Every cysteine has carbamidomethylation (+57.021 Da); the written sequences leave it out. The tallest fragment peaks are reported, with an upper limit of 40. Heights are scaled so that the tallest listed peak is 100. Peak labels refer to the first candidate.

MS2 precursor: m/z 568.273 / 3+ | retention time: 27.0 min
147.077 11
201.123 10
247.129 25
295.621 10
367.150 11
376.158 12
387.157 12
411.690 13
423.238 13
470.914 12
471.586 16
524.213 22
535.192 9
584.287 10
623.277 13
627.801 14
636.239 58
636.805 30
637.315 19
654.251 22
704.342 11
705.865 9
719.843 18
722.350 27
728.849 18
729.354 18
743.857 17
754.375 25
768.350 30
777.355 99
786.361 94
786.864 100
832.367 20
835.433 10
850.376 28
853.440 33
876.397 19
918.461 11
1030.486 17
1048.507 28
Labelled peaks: y2+ 247.129, b8-H2O++ 367.150, b8++ 376.158, int(VVHS) 423.238, b6-H2O+ 535.192, b12-H2O++ 584.287, b13-H2O++ 627.801, b7-H2O+ 636.239, b13++ 636.805, b7+ 654.251, b15-H2O++ 719.843, b15++ 728.849, b15++ M+1 729.354, y7+ 754.375, b16-H2O++ 777.355, b16++ 786.361, b16++ M+1 786.864, b9-H2O+ 832.367, y8-H2O+ 835.433, b9+ 850.376, y8+ 853.440, b11-H2O+ 1030.486, b11+ 1048.507
Assignment: EGGDHGTPVVVHSPSDL [0.99]
PTMs: none
Calculated monoisotopic mass: 1701.7958 Da
Intensity explained: 73%
Source protein: Iron-sulfur cluster carrier protein (minD, A0A0D8FSW5)
Residues: 325-341
Precursor neutral mass: 1701.797 Da
Stretches of unproven order: E1-T7, H12-S13, P14-S15

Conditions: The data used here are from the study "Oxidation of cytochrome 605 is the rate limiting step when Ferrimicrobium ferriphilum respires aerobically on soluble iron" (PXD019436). This sample is of Ferrimicrobium acidiphilum DSM 19497 origin. The sample: strain: DSM 19497; material: cells. Proteins were cut into peptides with trypsin. Mass spectrometer Orbitrap Fusion, fragmentation HCD.